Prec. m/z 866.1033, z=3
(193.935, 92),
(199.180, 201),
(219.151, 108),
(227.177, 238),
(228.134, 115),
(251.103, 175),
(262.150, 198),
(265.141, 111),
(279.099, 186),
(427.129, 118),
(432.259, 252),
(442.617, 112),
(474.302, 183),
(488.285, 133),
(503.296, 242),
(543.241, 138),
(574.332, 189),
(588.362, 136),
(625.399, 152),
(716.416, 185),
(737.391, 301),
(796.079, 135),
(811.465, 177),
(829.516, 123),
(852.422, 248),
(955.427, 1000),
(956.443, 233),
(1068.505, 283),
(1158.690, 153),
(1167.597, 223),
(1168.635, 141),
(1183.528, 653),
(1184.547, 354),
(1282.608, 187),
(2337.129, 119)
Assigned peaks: y2 +SR (262.150) | y4 +GL (432.259) | y5 +A (503.296) | y6 +A (574.332) | y7 +Y (737.391) | y8 +D (852.422) | y9 +C (955.427) | y10 +I (1068.505) | y11 +D (1183.528) | y12 +V (1282.608) | b2 +IL (227.177) | b6 (625.399) | b8 +GE (811.465) | a2 (199.180) | internal VQ (228.134) | internal DY-28 (251.103) | internal DY (279.099)
Call: ILVEGIGEVQEFVDICDYAAGLSR - 99%
Monoisotopic mass: 2595.2891 Da
Precursor error: -0.4 ppm
Explained intensity: 63%
Bonds covered: 13 of 23
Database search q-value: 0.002
Precursor neutral mass: 2595.288 Da
Stretches of unproven order: V3-I6, G7-E8, V9-F12, G21-L22, S23-R24

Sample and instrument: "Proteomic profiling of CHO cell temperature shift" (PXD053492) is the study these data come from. Species: Cricetulus griseus. Conditions of this sample: strain: CHO-K1 (monoclonal antibody producing); material: cells; medium: SFM-II; treatment: temperature shift to 31 °C. Digestion enzyme: trypsin. Tandem mass spectra were obtained on Orbitrap Eclipse by means of HCD fragmentation.